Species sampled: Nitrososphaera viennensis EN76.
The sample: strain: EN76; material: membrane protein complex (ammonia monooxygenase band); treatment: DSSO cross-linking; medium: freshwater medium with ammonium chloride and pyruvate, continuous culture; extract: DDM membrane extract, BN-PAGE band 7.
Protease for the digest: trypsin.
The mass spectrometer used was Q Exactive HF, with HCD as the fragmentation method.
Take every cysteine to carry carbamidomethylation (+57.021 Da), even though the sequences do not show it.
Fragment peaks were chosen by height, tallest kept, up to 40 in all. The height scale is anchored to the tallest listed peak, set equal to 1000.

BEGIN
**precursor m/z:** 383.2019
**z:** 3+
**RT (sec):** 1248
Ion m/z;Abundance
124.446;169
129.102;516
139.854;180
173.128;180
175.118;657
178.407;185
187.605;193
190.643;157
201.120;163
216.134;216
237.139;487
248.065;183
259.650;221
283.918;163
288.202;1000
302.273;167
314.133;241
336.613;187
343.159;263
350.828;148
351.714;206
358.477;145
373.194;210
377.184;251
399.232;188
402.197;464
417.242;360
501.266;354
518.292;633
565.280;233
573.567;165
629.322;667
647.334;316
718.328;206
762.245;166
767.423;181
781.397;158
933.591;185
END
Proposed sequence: SKDAVETEIR
Reliability: 0.99
PTMs: none
Theoretical neutral mass: 1146.5881 Da
Share of listed intensity explained: 49%
Cleavages seen: 7 of 9
Taxon: Nitrososphaera viennensis
Neutral mass: 1146.584 Da
Assigned peaks: {"175.12": "y1", "216.13": "b2", "259.65": "y4++", "288.20": "y2", "314.13": "b3-NH3", "399.23": "y3-H2O", "402.20": "b4", "417.24": "y3", "501.27": "b5", "518.29": "y4", "629.32": "y5-H2O", "647.33": "y5"}